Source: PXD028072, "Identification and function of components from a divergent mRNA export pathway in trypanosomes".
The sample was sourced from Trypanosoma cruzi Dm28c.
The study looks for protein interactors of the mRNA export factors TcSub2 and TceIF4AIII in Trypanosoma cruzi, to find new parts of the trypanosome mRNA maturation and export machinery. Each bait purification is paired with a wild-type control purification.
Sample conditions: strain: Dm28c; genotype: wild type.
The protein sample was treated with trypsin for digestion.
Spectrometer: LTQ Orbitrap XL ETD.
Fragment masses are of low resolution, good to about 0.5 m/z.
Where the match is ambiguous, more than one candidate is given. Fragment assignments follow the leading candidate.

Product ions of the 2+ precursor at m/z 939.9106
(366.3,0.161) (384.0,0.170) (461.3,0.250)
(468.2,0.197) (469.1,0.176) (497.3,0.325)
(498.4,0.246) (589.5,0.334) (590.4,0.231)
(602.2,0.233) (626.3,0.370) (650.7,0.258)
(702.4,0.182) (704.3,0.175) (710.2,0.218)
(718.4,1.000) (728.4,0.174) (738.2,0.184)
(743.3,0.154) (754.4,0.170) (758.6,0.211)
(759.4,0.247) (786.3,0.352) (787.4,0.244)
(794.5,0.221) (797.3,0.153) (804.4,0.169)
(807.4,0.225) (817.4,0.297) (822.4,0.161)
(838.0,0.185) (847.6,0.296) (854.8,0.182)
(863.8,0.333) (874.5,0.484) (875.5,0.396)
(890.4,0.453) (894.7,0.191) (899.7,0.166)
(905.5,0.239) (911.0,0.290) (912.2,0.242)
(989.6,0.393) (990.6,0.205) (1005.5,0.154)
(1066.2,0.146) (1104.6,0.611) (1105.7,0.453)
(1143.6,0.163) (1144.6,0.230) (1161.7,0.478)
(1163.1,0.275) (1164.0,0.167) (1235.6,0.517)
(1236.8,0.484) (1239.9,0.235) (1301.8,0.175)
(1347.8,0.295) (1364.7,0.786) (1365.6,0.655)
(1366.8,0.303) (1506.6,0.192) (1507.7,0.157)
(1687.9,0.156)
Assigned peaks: 461.3 (y5+); 589.5 (y6+ +Q); 718.4 (y7+ +E); 817.4 (y8+ +V); 874.5 (y9+ +G); 989.6 (y10+ +D); 1104.6 (y11+ +D); 1235.6 (y12+ +M); 1364.7 (y13+ +E); 890.4 (b8+); 1005.5 (b9+ +D); 1161.7 (b11+ +GV); 838.0 (y16-H2O++); 497.3 (b5-H2O+); 626.3 (b6-H2O+); 1143.6 (b11-H2O+); 990.6 (y10+ iso1); 1105.7 (y11+ iso1); 1236.8 (y12+ iso1); 1365.6 (y13+ iso1)
Likeliest peptide: ADNTIEMDDGVEQSGAAR (prob. 99%)
Modifications: none
Molecular formula: C73H119N23O33S
Share of listed intensity explained: 47%
Bonds covered: 9 of 17
Protein's organism: Trypanosoma cruzi
Stretches of unproven order: A1-I5, S14-R18